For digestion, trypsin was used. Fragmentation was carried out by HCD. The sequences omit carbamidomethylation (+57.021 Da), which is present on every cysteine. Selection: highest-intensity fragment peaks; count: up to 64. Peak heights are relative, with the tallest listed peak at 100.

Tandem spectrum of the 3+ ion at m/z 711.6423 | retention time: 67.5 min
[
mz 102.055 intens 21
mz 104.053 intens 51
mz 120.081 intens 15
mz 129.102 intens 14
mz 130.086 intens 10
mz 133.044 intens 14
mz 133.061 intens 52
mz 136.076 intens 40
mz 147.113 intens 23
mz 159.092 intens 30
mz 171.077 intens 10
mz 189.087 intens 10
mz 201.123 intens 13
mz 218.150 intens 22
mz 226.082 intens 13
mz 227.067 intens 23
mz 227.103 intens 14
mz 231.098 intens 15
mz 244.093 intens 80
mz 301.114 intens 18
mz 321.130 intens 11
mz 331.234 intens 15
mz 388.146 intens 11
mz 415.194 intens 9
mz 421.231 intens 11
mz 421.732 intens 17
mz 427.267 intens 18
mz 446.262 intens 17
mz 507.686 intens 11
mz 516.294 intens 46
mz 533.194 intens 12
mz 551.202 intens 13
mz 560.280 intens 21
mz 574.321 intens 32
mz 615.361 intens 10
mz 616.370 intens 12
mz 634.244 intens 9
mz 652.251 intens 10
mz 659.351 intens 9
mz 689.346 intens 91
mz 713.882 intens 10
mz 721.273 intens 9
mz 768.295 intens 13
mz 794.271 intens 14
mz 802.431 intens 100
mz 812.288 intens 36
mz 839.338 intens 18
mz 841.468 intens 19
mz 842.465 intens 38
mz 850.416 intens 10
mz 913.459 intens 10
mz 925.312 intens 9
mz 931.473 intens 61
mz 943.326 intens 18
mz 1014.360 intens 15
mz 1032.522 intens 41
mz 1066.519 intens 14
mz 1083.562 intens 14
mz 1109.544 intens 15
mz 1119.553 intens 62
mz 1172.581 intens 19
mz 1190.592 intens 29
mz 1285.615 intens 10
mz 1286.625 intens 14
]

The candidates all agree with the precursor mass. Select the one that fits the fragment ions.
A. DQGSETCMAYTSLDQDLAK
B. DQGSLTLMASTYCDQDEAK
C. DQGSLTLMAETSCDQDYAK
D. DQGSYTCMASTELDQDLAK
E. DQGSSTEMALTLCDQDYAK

Answer: D

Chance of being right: 99%
Explained peaks: y_7 802.431; y_6 689.346; b_2 244.093; y_10 1119.553; y_8 931.473; imm. M 104.053; y_9 1032.522; imm. Y 136.076; b_7 812.288; y_5 574.321; y_11 1190.592; b_2-NH3 227.067; y_1 147.113; y_2 218.150; y_10²⁺ 560.280; imm. E 102.055; y_11-H2O 1172.581; b_3 301.114; b_8 943.326; y_4 446.262; b_9 1014.360; y_3 331.234; internal TE 231.098; y_1-H2O 129.102; imm. C(cam) 133.044; b_7-H2O 794.271; b_2-H2O 226.082; y_2-NH3 201.123; b_5-H2O 533.194; b_4 388.146; y_8-H2O 913.459; y_1-NH3 130.086; internal ST 189.087; b_6 652.251; internal ST-H2O 171.077; b_8-H2O 925.312; b_6-H2O 634.244